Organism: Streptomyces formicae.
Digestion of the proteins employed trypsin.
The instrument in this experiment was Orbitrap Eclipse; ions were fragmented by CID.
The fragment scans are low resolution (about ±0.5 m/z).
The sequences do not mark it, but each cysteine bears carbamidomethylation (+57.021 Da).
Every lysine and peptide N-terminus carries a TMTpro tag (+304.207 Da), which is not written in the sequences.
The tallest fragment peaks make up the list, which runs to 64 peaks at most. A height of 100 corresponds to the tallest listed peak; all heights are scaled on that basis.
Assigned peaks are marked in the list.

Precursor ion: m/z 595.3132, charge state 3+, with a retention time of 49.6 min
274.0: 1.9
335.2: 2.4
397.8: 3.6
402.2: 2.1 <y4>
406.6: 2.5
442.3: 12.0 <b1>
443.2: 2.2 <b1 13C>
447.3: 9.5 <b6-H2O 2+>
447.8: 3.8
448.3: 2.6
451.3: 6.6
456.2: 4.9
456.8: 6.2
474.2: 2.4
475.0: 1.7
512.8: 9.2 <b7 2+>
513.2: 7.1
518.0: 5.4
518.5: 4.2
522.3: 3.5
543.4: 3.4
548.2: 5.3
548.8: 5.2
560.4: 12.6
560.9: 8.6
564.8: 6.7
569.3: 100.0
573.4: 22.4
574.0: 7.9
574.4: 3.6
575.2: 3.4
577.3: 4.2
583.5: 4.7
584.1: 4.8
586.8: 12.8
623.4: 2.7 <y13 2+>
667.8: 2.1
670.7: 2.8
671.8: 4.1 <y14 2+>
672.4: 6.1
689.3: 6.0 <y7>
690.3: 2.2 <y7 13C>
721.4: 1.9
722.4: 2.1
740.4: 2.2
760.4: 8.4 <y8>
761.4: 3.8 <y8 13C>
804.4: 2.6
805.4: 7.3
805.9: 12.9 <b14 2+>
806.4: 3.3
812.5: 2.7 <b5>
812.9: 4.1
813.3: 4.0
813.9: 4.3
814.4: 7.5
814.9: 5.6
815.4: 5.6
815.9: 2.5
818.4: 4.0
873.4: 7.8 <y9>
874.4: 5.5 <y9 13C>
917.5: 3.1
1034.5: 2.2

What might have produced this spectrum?
HPGESVIADGDGGLR
Reliability: 0.99

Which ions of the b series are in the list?
b1, b5, b7 and b14.

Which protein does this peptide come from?
2-oxoglutarate dehydrogenase (KY5_7868, A0A291QN00), residues 179 to 193.

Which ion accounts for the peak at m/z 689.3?
Assignment for m/z 689.3: y7, i.e. the last 7 residues (DGDGGLR), charge 1+.